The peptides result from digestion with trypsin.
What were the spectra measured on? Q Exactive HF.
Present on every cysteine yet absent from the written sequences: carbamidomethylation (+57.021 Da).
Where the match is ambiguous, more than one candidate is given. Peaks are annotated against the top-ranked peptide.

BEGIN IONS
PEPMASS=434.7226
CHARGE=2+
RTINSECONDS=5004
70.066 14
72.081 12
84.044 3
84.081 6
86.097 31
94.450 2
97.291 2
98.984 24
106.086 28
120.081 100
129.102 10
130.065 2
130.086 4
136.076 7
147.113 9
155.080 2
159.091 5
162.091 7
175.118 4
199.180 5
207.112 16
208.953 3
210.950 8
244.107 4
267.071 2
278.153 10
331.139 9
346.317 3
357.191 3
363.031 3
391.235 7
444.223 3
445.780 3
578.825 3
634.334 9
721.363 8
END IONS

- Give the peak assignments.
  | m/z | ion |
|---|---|
| 147.113 | y1 +K |
| 278.153 | y2 +M |
| 391.235 | y3 +L |
| 634.334 | y5 +GW |
| 721.363 | y6 +S |
| 129.102 | y1-18 |
| 130.086 | y1-17 |
| 207.112 | a2 |
| 244.107 | internal-GW |
| 331.139 | internal-SGW |
| 357.191 | internal-GWL |
| 444.223 | internal-SGWL |
| 84.081 | immonium K-17 |
| 86.097 | immonium L/I |
| 120.081 | immonium F |
| 159.091 | immonium W |

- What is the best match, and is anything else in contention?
  FSGWLMK - firm, 99%